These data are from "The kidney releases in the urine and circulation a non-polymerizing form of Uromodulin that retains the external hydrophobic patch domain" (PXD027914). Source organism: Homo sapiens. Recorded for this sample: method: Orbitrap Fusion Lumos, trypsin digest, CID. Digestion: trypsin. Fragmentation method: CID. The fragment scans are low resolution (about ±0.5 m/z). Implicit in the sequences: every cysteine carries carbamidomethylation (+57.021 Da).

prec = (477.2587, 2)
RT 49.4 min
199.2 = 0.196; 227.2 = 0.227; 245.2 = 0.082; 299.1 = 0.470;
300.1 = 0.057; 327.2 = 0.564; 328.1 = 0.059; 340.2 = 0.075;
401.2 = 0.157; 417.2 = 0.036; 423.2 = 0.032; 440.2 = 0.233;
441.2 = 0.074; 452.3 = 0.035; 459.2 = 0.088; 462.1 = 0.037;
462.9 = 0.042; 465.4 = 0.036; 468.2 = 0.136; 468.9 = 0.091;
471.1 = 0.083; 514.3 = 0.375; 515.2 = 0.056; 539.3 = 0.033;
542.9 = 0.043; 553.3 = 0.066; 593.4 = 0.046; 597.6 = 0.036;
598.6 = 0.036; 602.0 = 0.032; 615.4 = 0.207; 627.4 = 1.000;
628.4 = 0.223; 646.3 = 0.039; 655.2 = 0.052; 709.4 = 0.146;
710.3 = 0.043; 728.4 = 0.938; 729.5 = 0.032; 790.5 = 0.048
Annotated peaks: 245.2 (y2), 401.2 (y3), 514.3 (y4), 627.4 (y5), 790.5 (y6), 327.2 (b2), 440.2 (b3), 553.3 (b4), 709.4 (b5), 227.2 (y2-H2O), 423.2 (b3-NH3), 299.1 (a2), 468.2 (p-H2O^2), 441.2 (b3 iso1), 515.2 (y4 iso1), 628.4 (y5 iso1), 710.3 (b5 iso1)
Proposed sequence: YYILRPE [0.99]
Modifications: none | Formula: C46H68N10O12 | Monoisotopic mass: 952.5018 Da | Error: +1.1 ppm | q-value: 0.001 | Precursor neutral mass: 952.503 Da | Stretches of unproven order: P6-E7